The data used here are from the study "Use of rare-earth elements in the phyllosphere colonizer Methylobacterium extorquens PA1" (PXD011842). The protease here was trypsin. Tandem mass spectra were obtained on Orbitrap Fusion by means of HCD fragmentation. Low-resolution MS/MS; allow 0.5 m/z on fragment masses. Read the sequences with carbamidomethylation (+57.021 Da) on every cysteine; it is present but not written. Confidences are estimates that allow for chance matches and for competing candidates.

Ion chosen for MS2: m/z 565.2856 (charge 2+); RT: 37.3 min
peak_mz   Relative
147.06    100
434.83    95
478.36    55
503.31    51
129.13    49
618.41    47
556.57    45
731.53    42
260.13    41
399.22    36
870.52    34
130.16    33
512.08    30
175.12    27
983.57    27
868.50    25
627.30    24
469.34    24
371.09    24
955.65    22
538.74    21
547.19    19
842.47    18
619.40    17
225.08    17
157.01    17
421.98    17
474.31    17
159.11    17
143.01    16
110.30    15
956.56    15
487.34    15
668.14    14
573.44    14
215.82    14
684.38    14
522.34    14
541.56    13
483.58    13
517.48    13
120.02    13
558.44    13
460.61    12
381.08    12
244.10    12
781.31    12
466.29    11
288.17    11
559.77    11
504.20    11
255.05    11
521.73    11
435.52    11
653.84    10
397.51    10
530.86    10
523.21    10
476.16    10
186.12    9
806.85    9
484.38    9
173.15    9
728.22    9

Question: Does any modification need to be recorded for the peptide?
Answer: No, nothing to report.

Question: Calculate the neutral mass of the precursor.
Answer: 1128.557 Da = 2 × (m/z − 1.00728).

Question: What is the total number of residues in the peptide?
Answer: Residue count: 10.

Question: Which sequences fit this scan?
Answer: SSSHLDGWLK (99%)

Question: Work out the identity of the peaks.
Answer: immonium H 110.30, y1-H2O 129.13, y1 or a2 147.06, b2-H2O 157.01, immonium W 159.11, b2 175.12, b3-H2O 244.10, y2 260.13, b4-H2O 381.08, b4 399.22, y7^2+ 434.83, y8^2+ 478.36, y4 503.31, y4 M+1 504.20, p-H2O^2+ 556.57, y5 618.41, y5 M+1 619.40, b6 627.30, b7 684.38, y6 731.53, y7 868.50, b8 870.52, y8 955.65, y8 M+1 956.56, b9 983.57

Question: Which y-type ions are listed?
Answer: y2, y4, y5, y6, y7 and y8.

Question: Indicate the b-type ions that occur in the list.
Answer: b2, b4, b6, b7, b8 and b9.

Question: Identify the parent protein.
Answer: Carbamoyl phosphate synthase small chain (carA, A0AAX3WGI1), residues 126 to 135.